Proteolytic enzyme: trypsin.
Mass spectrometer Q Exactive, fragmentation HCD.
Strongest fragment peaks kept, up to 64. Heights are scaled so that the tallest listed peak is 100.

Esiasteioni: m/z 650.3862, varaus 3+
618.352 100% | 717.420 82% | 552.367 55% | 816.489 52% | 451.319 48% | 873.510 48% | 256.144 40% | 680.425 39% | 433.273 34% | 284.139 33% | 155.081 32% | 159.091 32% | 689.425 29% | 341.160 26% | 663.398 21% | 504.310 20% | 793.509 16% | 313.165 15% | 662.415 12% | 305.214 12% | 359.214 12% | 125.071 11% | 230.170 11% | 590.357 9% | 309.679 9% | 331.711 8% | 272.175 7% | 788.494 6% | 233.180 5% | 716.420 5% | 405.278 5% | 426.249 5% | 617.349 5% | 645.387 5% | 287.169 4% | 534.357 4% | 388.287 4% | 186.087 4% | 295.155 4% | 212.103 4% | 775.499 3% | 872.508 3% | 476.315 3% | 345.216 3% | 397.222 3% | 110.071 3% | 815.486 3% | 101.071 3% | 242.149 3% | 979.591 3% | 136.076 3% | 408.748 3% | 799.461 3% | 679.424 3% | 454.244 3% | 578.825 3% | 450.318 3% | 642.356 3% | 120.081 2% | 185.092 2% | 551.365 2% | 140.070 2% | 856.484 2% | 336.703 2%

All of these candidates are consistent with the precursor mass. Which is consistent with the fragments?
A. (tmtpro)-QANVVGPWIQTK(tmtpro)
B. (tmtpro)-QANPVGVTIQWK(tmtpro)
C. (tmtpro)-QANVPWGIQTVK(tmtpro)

Answer: A
b and y ions matched in the spectrum: 11 for A, 5 for B and 5 for C.

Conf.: secure
Labelled peaks: {"101.07": "Q immonium", "155.08": "internal GP", "159.09": "W immonium", "186.09": "internal AN", "242.15": "internal IQ", "256.14": "internal PW-CO", "284.14": "internal PW", "305.21": "tag ion", "331.71": "y3-H2O 2+", "341.16": "internal GPW", "397.22": "internal PWI", "405.28": "a1", "433.27": "b1", "451.32": "y1", "454.24": "internal GPWI", "476.32": "a2", "504.31": "b2", "534.36": "y2-H2O", "552.37": "y2", "590.36": "a3", "618.35": "b3", "662.42": "y3-H2O", "663.40": "y3-NH3", "680.43": "y3", "689.43": "a4", "717.42": "b4", "775.50": "y4-H2O", "788.49": "a5", "793.51": "y4", "799.46": "b5-NH3", "816.49": "b5", "856.48": "b6-NH3", "873.51": "b6", "979.59": "y5"}